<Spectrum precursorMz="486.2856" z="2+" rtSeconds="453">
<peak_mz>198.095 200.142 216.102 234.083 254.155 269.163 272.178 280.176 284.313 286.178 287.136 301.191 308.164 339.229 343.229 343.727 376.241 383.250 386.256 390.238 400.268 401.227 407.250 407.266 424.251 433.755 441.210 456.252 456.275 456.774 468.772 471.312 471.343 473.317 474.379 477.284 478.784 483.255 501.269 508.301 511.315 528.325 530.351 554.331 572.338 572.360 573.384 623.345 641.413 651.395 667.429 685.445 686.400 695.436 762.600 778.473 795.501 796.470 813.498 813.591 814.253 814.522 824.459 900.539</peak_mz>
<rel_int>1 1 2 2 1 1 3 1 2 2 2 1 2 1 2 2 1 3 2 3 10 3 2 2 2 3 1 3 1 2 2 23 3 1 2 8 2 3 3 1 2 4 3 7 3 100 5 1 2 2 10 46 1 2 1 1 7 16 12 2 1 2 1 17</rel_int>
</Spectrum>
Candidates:
1. ASQITAKPR (moderate)
2. ASQLTAKPR (very low)
The sequence fits with Ile and with Leu.
Observed mass: 970.557 Da
Annotated peaks (best match): y2 272.178, y3 400.268, y4 471.312, y5 572.360, y6 685.445, y6++ 343.229, y7 813.498, y7++ 407.250, y8 900.539, b3 287.136, b5 501.269, y5-H2O 554.331, y6-H2O 667.429, y7-H2O 795.501, y7-NH3 796.470, b5-H2O 483.255, prec-H2O++ 477.284, int(AK) 200.142, int(ITA) 286.178, int(TAK) 301.191

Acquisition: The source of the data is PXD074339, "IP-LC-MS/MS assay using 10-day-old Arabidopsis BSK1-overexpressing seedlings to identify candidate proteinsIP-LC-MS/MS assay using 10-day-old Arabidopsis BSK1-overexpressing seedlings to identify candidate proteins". Derived from Arabidopsis thaliana. Experimental condition: material: seedlings; time: 10 days; extract: anti-GFP immunoprecipitation. Proteins were digested with trypsin. The mass spectrometer used was timsTOF Pro, with CID as the fragmentation method.